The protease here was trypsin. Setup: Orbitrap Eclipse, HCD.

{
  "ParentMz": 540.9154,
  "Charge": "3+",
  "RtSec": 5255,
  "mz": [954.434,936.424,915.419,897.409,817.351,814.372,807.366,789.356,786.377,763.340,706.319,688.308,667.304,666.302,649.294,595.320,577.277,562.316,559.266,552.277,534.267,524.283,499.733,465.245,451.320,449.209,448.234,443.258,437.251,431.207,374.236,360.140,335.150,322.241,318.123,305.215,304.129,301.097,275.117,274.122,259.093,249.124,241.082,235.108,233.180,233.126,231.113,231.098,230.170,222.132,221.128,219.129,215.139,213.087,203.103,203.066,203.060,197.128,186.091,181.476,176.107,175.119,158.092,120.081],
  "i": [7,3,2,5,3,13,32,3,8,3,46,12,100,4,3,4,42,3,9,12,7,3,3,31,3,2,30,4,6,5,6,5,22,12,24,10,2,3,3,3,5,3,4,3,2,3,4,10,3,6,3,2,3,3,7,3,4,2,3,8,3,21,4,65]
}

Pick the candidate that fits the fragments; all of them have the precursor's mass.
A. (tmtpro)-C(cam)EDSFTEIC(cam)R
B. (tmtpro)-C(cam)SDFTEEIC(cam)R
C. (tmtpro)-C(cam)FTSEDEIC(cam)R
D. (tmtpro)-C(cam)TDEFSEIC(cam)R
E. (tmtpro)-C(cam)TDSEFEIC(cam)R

B, which is (tmtpro)-C(cam)SDFTEEIC(cam)R. Count of matched b and y ions: 5 for A, 12 for B, 5 for C, 5 for D and 6 for E.

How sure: high, 99%
Fragment assignments: {"667.304": "b3", "120.081": "F immonium", "706.319": "y5", "577.277": "y4", "807.366": "y6", "465.245": "b1", "448.234": "y3", "318.123": "y2-17", "335.150": "y2", "175.119": "y1", "814.372": "b4", "688.308": "y5-18", "552.277": "b2", "305.215": "cleaved tag", "231.098": "internal-TE", "559.266": "y4-18", "786.377": "a4", "954.434": "y7", "534.267": "b2-18", "203.103": "internal-TE-28", "437.251": "a1", "259.093": "internal-EE", "360.140": "internal-TEE", "897.409": "b5-18", "431.207": "y3-17", "158.092": "y1-17", "231.113": "internal-FT-18", "241.082": "internal-EE-18", "213.087": "internal-TE-18", "936.424": "y7-18", "524.283": "a2", "649.294": "b3-18", "203.066": "internal-SD", "274.122": "internal-IC(cam)", "221.128": "internal-FT-28", "249.124": "internal-FT", "789.356": "y6-18", "915.419": "b5"}